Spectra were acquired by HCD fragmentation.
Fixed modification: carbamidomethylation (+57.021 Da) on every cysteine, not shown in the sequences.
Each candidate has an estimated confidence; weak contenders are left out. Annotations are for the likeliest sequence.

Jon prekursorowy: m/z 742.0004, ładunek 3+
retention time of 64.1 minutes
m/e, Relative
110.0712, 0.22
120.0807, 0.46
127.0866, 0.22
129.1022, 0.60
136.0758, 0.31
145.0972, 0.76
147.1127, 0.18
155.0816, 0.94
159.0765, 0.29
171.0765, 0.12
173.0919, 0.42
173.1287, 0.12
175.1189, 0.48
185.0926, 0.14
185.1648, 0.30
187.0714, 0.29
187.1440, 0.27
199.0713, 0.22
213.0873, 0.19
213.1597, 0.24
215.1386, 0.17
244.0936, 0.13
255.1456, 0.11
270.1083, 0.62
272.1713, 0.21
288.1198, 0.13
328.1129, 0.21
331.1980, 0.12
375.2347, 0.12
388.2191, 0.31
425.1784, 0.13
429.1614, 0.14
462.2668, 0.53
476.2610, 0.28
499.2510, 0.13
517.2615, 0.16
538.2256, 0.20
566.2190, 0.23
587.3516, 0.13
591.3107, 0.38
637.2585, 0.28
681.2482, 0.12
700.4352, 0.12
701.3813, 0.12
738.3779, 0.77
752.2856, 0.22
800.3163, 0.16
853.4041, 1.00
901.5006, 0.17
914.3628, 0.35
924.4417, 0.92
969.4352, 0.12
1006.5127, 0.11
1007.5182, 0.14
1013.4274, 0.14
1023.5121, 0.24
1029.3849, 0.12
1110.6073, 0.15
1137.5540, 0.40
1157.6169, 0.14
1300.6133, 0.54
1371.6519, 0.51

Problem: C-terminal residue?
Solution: R = arginine.

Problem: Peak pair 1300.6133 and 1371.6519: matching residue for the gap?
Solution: The gap amounts to 71.0386; the matching residue is alanine (A) at residue mass 71.0371.

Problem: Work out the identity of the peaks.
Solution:
175.1189 → y(1)
375.2347 → y(3)
462.2668 → y(4)
591.3107 → y(5)
738.3779 → y(6)
853.4041 → y(7)
924.4417 → y(8)
1023.5121 → y(9)
1137.5540 → y(10)
1300.6133 → y(11)
1371.6519 → y(12)
173.0919 → b(2)
288.1198 → b(3)
155.0816 → b(2)-H2O
270.1083 → b(3)-H2O
145.0972 → a(2)
159.0765 → int. AD-CO
185.0926 → int. DP-CO
187.0714 → int. AD
213.0873 → int. DP
328.1129 → int. DPD
425.1784 → int. DTHA
429.1614 → int. TDPD
566.2190 → int. PDDTH
637.2585 → int. PDDTHA
110.0712 → imm. H
120.0807 → imm. F
136.0758 → imm. Y

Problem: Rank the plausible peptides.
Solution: ATDPDDTHAYNVADFESLSR [very high]

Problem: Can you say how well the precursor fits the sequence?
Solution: Computed m/z 741.9978, giving +3.5 ppm error.

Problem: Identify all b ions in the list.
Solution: b2 and b3.

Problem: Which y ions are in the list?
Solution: y1, y3, y4, y5, y6, y7, y8, y9, y10, y11 and y12.

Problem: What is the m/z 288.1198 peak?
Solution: The identity of the m/z 288.1198 peak is b(3): the first 3 residues (ATD), charge 1+.